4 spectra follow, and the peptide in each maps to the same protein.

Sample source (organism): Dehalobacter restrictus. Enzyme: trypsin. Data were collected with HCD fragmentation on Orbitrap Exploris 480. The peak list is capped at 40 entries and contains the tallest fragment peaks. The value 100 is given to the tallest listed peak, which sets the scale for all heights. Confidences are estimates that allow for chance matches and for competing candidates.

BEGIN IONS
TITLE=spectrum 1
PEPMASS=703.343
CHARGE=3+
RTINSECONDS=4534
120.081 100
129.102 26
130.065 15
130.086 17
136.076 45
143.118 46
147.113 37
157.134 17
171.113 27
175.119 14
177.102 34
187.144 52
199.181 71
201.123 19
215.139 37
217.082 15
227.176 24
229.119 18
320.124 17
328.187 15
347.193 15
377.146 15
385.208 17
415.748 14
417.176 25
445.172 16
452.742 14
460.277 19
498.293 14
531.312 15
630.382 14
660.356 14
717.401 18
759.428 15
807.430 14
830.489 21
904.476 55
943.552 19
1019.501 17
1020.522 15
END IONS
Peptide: GLVDLVSEEM[Oxidation]DPFEALAEK
Match probability: 99%
Annotation: immonium F (120.08), y8 (904.48), a2 (143.12), y1 (147.11), b2 (171.11), y1-H2O (129.10), internal-DL-CO (201.12), y4 (460.28), internal-DL (229.12), y9 (1019.50), b4 (385.21), y1-NH3 (130.09), y5 (531.31), y3 (347.19), internal-SE (217.08), internal-LVD (328.19), b5 (498.29), y7 (807.43), y8^2+ (452.74), y6 (660.36)

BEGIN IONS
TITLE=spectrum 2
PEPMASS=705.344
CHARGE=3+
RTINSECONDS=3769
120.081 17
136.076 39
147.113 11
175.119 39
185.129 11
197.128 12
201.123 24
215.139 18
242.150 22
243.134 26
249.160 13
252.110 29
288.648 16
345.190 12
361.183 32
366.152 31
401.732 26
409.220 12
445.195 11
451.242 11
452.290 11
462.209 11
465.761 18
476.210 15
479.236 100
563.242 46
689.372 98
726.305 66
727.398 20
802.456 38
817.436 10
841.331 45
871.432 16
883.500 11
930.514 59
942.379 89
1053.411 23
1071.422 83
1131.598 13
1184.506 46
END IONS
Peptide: NHNIPLLQIETDYSDADR
Match probability: 99%
Annotation: b4 (479.24), b6 (689.37), y8 (942.38), y9 (1071.42), y6 (726.31), b8 (930.51), y10 (1184.51), y5 (563.24), y7 (841.33), y1 (175.12), immonium Y (136.08), b7 (802.46), y3 (361.18), b3 (366.15), b2 (252.11), internal-IE (243.13), b7^2+ (401.73), y9-H2O (1053.41), internal-LQ (242.15), b8^2+ (465.76), internal-IE-CO (215.14), b5^2+ (288.65), y4 (476.21), b6^2+ (345.19), b4-NH3 (462.21), a4 (451.24), internal-PLLQ (452.29)

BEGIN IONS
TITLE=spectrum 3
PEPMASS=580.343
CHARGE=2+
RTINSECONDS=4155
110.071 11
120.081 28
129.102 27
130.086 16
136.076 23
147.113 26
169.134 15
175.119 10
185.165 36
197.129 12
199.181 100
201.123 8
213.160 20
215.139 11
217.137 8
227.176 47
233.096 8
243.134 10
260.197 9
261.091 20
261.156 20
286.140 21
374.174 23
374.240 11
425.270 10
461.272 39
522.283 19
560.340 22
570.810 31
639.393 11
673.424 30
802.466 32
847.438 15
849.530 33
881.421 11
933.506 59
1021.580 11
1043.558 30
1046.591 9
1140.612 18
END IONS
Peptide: LLMELVSLNK
Match probability: 99%
Annotation: a2 (199.18), y8 (933.51), b2 (227.18), y4 (461.27), internal-LV-CO (185.17), y7 (802.47), y6 (673.42), y1-H2O (129.10), y1 (147.11), internal-LME (374.17), y5 (560.34), internal-ME (261.09), internal-LV (213.16), y2 (261.16), y1-NH3 (130.09), y3 (374.24), internal-EL-CO (215.14), internal-EL (243.13), y9 (1046.59), internal-ME-CO (233.10), internal-SL (201.12)

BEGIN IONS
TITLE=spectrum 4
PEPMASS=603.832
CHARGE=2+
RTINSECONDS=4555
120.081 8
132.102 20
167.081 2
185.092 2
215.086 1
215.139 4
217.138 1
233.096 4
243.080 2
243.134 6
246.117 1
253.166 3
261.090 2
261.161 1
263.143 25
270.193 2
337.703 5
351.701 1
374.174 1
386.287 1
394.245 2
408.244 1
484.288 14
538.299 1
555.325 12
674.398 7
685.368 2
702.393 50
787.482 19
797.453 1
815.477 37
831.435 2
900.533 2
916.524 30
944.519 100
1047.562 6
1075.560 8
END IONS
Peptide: LRVDAFLEML
Match probability: 99%
Annotation: b8 (944.52), b6 (702.39), b7 (815.48), a8 (916.52), y2 (263.14), y1 (132.10), a7 (787.48), b4 (484.29), b5 (555.33), b9 (1075.56), immonium F (120.08), a6 (674.40), a9 (1047.56), internal-LE (243.13), internal-EM-CO (233.10), internal-LE-CO (215.14), b2-NH3 (253.17), b6-NH3 (685.37), internal-EM (261.09), internal-EM-H2O (243.08), b2 (270.19), b5-NH3 (538.30), b6^2+ (351.70), internal-FL (261.16), b7^2+ (408.24), y3-H2O (374.17)

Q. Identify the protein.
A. 2-hydroxyacyl-CoA dehydratase (GQ588_12615, A0A857DJ96).

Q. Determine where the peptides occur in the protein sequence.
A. LLMELVSLNK (174-183), GLVDLVSEEMDPFEALAEK (275-293), NHNIPLLQIETDYSDADR (349-366), LRVDAFLEML (371-380).

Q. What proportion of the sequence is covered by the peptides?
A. Coverage by residue: 57 of 380 (15%).